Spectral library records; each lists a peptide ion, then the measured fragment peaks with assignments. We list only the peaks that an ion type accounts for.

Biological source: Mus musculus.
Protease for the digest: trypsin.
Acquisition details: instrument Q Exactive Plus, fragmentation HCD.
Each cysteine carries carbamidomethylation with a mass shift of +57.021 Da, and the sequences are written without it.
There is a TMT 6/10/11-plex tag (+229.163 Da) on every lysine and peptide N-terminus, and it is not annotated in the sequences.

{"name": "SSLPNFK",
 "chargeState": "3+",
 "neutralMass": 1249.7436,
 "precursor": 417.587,
 "mz": [120.081,184.108,212.102,230.169,289.206,317.201,359.208,367.722,376.238,376.274,386.222,404.233,489.322,499.306,517.317,523.342,620.358,637.385,700.415,717.410,728.411,734.437],
 "y": [47.3,4.7,20.6,78.1,9.9,43.0,12.6,2.2,28.7,64.4,18.7,100.0,43.2,8.1,64.6,35.3,35.7,20.8,2.4,11.1,7.7,2.7],
 "ion": ["F immonium","int. PN-CO","int. PN","cleaved tag","a1","b1","y4-NH3 2+","y4 2+","a2","y1","b2-H2O","b2","a3","b3-H2O","b3","y2","y3-NH3","y3","a5","y4-NH3","b5","y4"]}
How sure: confident, 99%

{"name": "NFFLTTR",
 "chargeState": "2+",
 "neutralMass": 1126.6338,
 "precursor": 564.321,
 "mz": [112.087,120.080,158.091,175.118,185.091,203.102,230.169,259.139,276.165,316.217,344.211,360.186,463.284,490.295,491.279,555.315,555.810,610.351,637.363,638.347,751.430,784.428,834.464,852.470],
 "y": [13.3,54.7,22.1,95.8,3.5,4.4,100.0,23.0,4.1,9.1,29.0,4.2,13.8,3.6,44.2,11.2,9.6,11.3,8.2,47.5,23.4,12.0,8.6,3.7],
 "ion": ["R-NH3 immonium","F immonium","y1-NH3","y1","int. TT-H2O","int. TT","cleaved tag","y2-NH3","y2","a1","b1","y3-NH3","a2","y4","b2","p-H2O 2+","p-NH3 2+","a3","y5","b3","b4","y6","b5-H2O","b5"]}
How sure: confident, 99%

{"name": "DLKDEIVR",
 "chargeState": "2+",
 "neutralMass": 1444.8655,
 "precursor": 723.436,
 "mz": [112.087,158.092,175.118,230.170,257.160,274.186,317.201,345.196,387.270,465.786,516.312,530.307,551.343,586.377,586.848,636.383,714.433,714.925,930.562,1059.601,1101.680,1172.689],
 "y": [6.1,9.6,81.3,100.0,8.5,7.0,6.2,29.4,22.1,21.5,66.6,21.7,52.4,8.9,17.9,12.9,5.7,25.1,29.2,12.2,8.7,7.3],
 "ion": ["R-NH3 immonium","y1-NH3","y1","cleaved tag","y2-NH3","y2","a1","b1","y3","b4 2+","y4","b5 2+","y7 2+","int. LKD","b6 2+","b7 2+","p-H2O 2+","p-NH3 2+","b4","b5","y7","b6"]}
How sure: confident, 99%